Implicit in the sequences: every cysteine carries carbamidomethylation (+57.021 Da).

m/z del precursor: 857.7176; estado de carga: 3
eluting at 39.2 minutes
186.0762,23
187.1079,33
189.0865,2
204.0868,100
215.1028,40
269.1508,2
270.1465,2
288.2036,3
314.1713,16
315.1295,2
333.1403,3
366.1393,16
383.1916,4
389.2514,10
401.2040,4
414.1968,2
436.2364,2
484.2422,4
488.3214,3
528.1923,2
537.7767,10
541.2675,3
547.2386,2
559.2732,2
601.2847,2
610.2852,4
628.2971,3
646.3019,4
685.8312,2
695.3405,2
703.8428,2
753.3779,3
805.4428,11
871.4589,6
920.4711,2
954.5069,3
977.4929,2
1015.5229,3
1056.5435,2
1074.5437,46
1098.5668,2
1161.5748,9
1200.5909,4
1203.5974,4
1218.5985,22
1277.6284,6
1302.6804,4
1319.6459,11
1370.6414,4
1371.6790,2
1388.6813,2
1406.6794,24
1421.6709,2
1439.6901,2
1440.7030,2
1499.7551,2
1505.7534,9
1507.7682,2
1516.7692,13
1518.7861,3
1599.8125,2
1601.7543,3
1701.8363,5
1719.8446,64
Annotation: 288.2036 = y2, 389.2514 = y3, 488.3214 = y4, 871.4589 = y8, 436.2364 = y8 2+, 1015.5229 = y10, 1203.5974 = y12, 215.1028 = b2, 314.1713 = b3, 401.2040 = b4, 559.2732 = b6, 646.3019 = b7, 383.1916 = b4-H2O, 484.2422 = b5-H2O, 541.2675 = b6-H2O, 628.2971 = b7-H2O, 187.1079 = a2, 186.0762 = HexNAc-H2O oxonium, 204.0868 = HexNAc oxonium, 366.1393 = HexHexNAc oxonium, 528.1923 = Hex2HexNAc oxonium, 1516.7692 = Y0, 1719.8446 = Y1, 189.0865 = int(ST), 333.1403 = int(STGS)
Best candidate: DVVSTGSPGDN[+1054.3700]VTIR
Estimated confidence: 0.90
Monoisotopic mass: 2570.1229 Da | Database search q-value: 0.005 | Measured neutral mass: 2570.131 Da

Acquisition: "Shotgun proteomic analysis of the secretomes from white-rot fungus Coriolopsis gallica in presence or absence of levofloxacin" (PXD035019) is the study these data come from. The sample material stems from Coriolopsis gallica. The protein sample was treated with trypsin for digestion. Measured on Q Exactive HF.